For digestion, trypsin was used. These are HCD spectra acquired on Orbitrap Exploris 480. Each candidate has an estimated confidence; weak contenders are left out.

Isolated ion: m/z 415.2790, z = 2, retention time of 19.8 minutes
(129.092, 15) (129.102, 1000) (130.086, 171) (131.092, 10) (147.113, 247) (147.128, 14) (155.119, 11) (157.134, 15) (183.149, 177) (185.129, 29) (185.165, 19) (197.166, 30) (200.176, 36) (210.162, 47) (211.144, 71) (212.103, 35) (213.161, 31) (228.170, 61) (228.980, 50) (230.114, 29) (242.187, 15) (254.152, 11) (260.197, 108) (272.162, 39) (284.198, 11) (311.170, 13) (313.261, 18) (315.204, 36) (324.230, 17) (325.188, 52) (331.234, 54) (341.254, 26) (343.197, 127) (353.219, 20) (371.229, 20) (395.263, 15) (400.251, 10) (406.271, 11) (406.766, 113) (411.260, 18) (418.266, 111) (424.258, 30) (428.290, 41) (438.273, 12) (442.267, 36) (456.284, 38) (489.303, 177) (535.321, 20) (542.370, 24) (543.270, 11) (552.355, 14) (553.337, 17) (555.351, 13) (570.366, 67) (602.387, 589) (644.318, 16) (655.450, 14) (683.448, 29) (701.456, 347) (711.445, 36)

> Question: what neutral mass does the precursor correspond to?
Take the m/z, subtract 1.00728, multiply what remains by 2, and you get 828.543 Da.

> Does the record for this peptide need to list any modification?
None.

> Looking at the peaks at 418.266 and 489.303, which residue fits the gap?
Observed 71.037, residue mass 71.037, matched to alanine (A).

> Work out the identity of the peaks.
129.102 is y1-H2O | 130.086 is y1-NH3 | 131.092 is y1-NH3 13C | 147.113 is y1 | 157.134 is IA-CO internal | 185.129 is IA internal | 185.165 is VI-CO internal | 200.176 is a2 | 210.162 is b2-H2O | 211.144 is b2-NH3 | 212.103 is ASA-H2O internal | 213.161 is VI internal | 228.170 is b2 | 230.114 is ASA internal | 242.187 is y2-H2O | 254.152 is IAS-H2O internal | 260.197 is y2 | 272.162 is IAS internal | 284.198 is VIA internal | 313.261 is a3 | 324.230 is b3-NH3 | 331.234 is y3 | 341.254 is b3 | 343.197 is IASA internal | 371.229 is VIAS internal | 395.263 is b4-NH3 | 400.251 is y4-H2O | 406.271 is prec-H2O^2+ | 406.766 is prec-NH3^2+ | 418.266 is y4 | 489.303 is y5 | 542.370 is a6 | 552.355 is b6-H2O | 553.337 is b6-NH3 | 570.366 is b6 | 602.387 is y6 | 655.450 is a7 | 683.448 is b7 | 701.456 is y7

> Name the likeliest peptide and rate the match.
KVIASALK
Reliability: 0.99
Alternative assignments: none found

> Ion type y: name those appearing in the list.
y1, y2, y3, y4, y5, y6 and y7.

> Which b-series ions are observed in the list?
b2, b3, b6 and b7.

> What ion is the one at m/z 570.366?
m/z 570.366 is b6: the first 6 residues (KVIASA), charge 1+.

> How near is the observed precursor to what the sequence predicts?
The mass error is +0.2 ppm, as the calculated m/z is 415.2789.